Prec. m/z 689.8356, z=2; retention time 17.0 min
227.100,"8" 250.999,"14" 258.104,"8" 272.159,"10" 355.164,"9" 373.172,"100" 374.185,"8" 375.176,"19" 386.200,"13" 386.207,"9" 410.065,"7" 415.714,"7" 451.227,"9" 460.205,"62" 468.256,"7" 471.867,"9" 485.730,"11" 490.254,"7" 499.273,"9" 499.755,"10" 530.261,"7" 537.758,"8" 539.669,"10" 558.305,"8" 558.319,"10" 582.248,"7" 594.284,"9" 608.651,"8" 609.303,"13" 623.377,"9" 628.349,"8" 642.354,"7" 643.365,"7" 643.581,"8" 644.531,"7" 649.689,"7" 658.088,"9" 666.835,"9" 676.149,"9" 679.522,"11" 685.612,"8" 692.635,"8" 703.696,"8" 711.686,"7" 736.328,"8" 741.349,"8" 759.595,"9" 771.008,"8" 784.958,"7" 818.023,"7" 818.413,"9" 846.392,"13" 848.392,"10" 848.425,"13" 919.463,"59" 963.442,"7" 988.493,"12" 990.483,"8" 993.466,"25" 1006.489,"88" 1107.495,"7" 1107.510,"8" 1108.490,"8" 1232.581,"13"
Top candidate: SALNFRETSPEQ
Match probability: 99%
Lower-ranked matches: nothing close
Modifications: none
Share of listed intensity explained: 51%
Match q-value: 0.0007
Fragment ions:
mz,ion
373.172,y3+
1006.489,b9+
460.205,y4+
919.463,b8+
993.466,y8+
1232.581,b11+
846.392,y7+
988.493,b9-H2O+
272.159,b3+
818.413,b7+
355.164,y3-H2O+
386.207,b4+
451.227,b8-H2O++
227.100,PE internal
258.104,y2-H2O+
1107.510,y9+

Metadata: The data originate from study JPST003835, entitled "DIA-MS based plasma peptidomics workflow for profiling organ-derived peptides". Sampled organism(s): Mus musculus. Proteolytic digestion was not part of the sample preparation. What were the spectra measured on? timsTOF HT.